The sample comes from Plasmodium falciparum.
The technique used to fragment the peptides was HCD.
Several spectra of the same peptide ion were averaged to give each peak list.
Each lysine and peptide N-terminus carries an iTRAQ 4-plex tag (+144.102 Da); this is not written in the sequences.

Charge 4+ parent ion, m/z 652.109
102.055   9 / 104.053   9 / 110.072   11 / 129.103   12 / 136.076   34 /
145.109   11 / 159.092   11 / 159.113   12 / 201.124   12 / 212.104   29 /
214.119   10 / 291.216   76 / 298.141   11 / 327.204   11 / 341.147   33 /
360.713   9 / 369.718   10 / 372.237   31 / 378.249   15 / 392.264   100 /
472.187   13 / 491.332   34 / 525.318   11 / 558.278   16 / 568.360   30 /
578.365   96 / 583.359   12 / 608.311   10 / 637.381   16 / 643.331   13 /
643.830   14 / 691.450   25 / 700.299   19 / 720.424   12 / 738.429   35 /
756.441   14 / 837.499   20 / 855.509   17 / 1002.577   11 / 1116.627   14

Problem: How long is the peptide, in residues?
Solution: Number of residues: 21.

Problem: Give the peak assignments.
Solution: y1 291.216, y2 392.264, y3 491.332, y4 578.365, y5 691.450, b2 372.237, b4 568.360, b6 756.441, b7 855.509, b8 1002.577, b9 1116.627, b5-H2O 637.381, b6-H2O 738.429, b7-H2O 837.499, internal-TV 201.124, internal-NP 212.104, internal-PNE 341.147, internal-PNEM 472.187, internal-PNEMID 700.299, imm. E 102.055, imm. M 104.053, tag ion 145.109

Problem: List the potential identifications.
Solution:
#1 NLPVSTVFNPNEMIDVISVTK [high, 99%]